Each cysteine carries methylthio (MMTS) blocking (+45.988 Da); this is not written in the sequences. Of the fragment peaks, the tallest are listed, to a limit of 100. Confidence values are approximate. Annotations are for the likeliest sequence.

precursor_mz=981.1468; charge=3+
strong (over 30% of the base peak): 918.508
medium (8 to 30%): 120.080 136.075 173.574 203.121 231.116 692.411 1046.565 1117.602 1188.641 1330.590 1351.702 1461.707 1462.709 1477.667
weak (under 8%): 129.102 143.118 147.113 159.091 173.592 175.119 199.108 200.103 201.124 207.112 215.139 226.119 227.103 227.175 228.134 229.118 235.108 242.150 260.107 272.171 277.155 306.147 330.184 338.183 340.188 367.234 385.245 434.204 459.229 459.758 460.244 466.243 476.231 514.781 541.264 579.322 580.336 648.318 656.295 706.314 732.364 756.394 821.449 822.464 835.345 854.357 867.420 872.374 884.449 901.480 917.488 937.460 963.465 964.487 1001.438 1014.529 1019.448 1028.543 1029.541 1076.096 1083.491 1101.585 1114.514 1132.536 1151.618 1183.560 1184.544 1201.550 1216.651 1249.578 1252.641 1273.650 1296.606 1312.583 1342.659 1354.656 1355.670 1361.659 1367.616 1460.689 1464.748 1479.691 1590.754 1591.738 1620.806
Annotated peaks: 175.119 y1, 338.183 y2, 466.243 y3, 579.322 y4, 692.411 y5, 821.449 y6, 918.508 y7, 459.758 y7++, 1046.565 y8, 1117.602 y9, 1188.641 y10, 1351.702 y11, 231.116 b2, 330.184 b3, 459.229 b4, 756.394 b7, 884.449 b8, 1114.514 b10, 1201.550 b11, 1330.590 b12, 1477.667 b13, 1590.754 b14, 901.480 y7-NH3, 1028.543 y8-H2O, 1029.541 y8-NH3, 514.781 y8-H2O++, 963.465 y16-NH3++, 867.420 b8-NH3, 1312.583 b12-H2O, 203.121 a2, 199.108 int EP-CO, 200.103 int AQ, 201.124 int SL, 207.112 int YA-CO, 226.119 int QP, 227.103 int EP, 227.175 int LL, 229.118 int VE, 235.108 int YA, 242.150 int LQ, 277.155 int LY, 306.147 int YAA, 340.188 int PEL, 434.204 int YAAQ, 541.264 int PSLQD, 120.080 immonium F, 136.075 immonium Y
Call: MVVEPSLQDDSEFLYAAQPELLQYR
Probability: 0.99
Mods: none
Chemical formula: C132H201N31O43S
Calculated mass: 2940.4215 Da
Precursor error: -1.0 ppm
Explained intensity: 66%
Bond coverage: 20 of 24
Species: Mus musculus
Precursor neutral mass: 2940.419 Da
Order not shown by the fragments: M1-V2, P5-L7

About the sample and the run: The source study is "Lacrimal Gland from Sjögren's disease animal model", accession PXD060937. The analysed material came from Mus musculus. Sample conditions: material: lacrimal gland; strain: BALB/c; health: healthy control; time: 38 weeks of age; extract: urea lysate, S-Trap tryptic digest. Protease: trypsin. Run on Orbitrap Fusion ETD, fragmented with HCD.